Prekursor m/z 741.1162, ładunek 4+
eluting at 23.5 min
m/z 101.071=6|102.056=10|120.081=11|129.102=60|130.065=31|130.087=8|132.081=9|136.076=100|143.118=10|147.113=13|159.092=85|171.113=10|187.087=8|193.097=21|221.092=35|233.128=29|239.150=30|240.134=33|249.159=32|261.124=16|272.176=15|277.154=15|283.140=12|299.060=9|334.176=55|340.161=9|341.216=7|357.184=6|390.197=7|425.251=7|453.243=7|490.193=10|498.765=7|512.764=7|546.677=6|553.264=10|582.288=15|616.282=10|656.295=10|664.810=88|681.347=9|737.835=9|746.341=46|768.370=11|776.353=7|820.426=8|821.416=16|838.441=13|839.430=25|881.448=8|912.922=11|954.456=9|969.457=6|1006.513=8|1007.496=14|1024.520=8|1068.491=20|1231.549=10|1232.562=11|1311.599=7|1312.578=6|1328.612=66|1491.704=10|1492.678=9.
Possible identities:
* QRTGQGLEWIGEIYPRSGNTYYNEK isolated at M+2 (85%)
Modified residues: none | Molecular formula: C131H195N37O42 | Explained intensity: 56% | Bond coverage: 6 of 24 | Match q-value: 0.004 | Residues whose order the peaks leave open: Q1-I13, R16-Y21, N23-E24
Explained peaks:
mz,ion
136.076,Y immonium
664.810,y(11)++
159.092,W immonium
1328.612,y(11)+
129.102,y(1)-H2O+
746.341,y(12)++
249.159,IY-CO internal
130.065,y(2)-NH3++
277.154,IY internal
147.113,y(1)+
1232.562,y(10)+ isotope
656.295,y(11)-NH3++
143.118,GL-CO internal
553.264,y(4)+
171.113,GL internal
1231.549,y(10)+
1491.704,y(12)+
102.056,E immonium
616.282,y(10)++
737.835,y(12)-NH3++
130.087,y(1)-NH3+
1006.513,b(18)-NH3++
187.087,y(3)-NH3++
390.197,y(3)+
1311.599,y(11)-NH3+
101.071,a(1)+

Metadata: Proteolytic enzyme: trypsin. Setup: Q Exactive HF, HCD.